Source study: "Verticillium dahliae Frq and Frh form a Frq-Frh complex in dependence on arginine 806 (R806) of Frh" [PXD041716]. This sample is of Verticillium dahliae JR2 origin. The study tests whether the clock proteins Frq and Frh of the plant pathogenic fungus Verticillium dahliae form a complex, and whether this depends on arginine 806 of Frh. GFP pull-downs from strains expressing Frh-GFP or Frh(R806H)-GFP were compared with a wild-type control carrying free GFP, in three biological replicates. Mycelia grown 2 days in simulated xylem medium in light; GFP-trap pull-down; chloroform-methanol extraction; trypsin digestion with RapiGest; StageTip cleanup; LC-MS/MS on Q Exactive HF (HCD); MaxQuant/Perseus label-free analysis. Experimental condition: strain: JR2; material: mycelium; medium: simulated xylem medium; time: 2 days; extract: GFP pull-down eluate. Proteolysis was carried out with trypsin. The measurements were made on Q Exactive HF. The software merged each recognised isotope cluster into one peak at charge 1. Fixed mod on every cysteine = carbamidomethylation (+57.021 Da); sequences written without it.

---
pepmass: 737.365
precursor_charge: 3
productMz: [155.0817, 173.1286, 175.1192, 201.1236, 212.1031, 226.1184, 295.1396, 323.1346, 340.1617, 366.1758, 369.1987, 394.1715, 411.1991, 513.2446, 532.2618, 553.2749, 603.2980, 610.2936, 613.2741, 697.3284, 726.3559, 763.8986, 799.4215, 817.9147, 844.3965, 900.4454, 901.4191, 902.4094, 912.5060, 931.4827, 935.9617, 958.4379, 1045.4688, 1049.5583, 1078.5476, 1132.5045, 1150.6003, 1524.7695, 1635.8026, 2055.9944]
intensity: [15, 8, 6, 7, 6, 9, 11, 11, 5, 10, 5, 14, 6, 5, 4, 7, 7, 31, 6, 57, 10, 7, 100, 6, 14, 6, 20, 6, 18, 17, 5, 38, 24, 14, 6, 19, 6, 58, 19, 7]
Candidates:
1. GPANAFQPNYTHLPVAYHGR, secure, 99%
Theoretical neutral mass: 2209.0817 Da | Backbone bonds with an ion: 13 of 19 | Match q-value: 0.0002 | Stretches of unproven order: G1-P2, F6-Q7, P8-Y10, P14-V15, H18-G19
Peaks accounted for: 175.1192 is y1+, 369.1987 is y3+, 532.2618 is y4+, 603.2980 is y5+, 799.4215 is y7+, 912.5060 is y8+, 1049.5583 is y9+, 1150.6003 is y10+, 1524.7695 is y13+, 900.4454 is y15++, 935.9617 is y16++, 2055.9944 is y18+, 155.0817 is b2+, 226.1184 is b3+, 340.1617 is b4+, 411.1991 is b5+, 1635.8026 is y14-NH3+, 817.9147 is y14-H2O++, 323.1346 is b4-NH3+, 394.1715 is b5-NH3+, 697.3284 is b13-H2O++, 212.1031 is internal PN, 613.2741 is internal PNYTH, 726.3559 is internal PNYTHL